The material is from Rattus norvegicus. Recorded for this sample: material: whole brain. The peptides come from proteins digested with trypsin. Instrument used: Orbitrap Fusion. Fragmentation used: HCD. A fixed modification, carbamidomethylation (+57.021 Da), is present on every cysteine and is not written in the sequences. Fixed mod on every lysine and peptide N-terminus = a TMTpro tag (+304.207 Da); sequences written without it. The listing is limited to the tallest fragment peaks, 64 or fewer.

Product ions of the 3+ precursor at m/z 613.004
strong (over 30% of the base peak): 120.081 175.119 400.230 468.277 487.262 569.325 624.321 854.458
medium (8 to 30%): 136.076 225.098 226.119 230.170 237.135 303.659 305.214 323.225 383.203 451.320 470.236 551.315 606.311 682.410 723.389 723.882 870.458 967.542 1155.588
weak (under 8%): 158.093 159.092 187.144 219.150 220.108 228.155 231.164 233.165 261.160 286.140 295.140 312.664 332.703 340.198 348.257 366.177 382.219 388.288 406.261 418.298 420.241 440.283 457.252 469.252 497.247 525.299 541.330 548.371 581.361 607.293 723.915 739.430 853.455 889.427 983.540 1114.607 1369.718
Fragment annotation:
854.458  b5
624.321  y5
120.081  F immonium
487.262  y4
175.119  y1
569.325  b2
400.230  y3
468.277  b1
723.389  y6
870.458  y7
967.542  b6
383.203  y3-NH3
551.315  b2-H2O
305.214  whole tag
225.098  internal HS
237.135  internal VH
136.076  Y immonium
606.311  y5-H2O
682.410  b3
303.659  y5-H2O++
226.119  internal PQ
470.236  y4-NH3
1155.588  y10
1114.607  b7
286.140  internal IGD
440.283  a1
312.664  y5++
739.430  b4
983.540  y8
158.093  y1-NH3
469.252  y4-H2O
382.219  y3-H2O
233.165  internal IF-CO
261.160  internal IF
607.293  y5-NH3
541.330  a2
1369.718  y12
Possible peptides:
1. YTIGDIFVHSPQR - 0.99
Mods: only the fixed ones; Chemical formula: C78[13C]7H130N20[15N]2O23; Backbone bonds with an ion: 11 of 12; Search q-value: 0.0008; Observed mass: 1835.990 Da